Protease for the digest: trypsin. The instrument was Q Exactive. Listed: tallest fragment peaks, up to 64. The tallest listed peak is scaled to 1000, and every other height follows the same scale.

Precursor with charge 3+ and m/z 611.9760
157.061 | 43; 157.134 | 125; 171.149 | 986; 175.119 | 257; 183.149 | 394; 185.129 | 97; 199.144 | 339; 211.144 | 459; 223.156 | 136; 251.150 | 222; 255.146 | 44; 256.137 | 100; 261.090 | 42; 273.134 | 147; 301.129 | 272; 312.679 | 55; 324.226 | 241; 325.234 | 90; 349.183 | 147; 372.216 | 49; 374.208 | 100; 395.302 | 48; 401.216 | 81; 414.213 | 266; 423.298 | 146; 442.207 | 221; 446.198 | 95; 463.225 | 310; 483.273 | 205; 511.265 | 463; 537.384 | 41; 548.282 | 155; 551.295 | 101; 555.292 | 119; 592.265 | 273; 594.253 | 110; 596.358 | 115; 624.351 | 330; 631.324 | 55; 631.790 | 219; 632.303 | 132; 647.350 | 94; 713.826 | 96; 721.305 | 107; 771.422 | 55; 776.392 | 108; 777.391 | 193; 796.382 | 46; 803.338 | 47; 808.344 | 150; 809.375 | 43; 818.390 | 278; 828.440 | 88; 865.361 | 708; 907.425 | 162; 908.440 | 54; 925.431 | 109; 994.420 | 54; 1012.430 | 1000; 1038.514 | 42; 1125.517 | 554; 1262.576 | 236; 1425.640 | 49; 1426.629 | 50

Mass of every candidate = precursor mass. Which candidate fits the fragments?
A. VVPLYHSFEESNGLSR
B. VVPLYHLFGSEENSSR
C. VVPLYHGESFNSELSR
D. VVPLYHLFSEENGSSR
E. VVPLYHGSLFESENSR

Choice B (VVPLYHLFGSEENSSR).

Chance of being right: 0.99
Peak annotations: a2 171.149; y1 175.119; internal PL-CO 183.149; b2 199.144; internal PL 211.144; internal HL-CO 223.156; internal HL 251.150; internal YH-CO 273.134; internal YH 301.129; y3 349.183; internal PLY 374.208; internal LYH 414.213; y4-NH3 446.198; y4 463.225; internal PLYH 511.265; y5 592.265; internal PLYHL 624.351; y11++ 631.790; y6 721.305; internal PLYHLF 771.422; y7 808.344; y14++ 818.390; y8 865.361; y9-H2O 994.420; y9 1012.430; y10 1125.517; y11 1262.576; y12 1425.640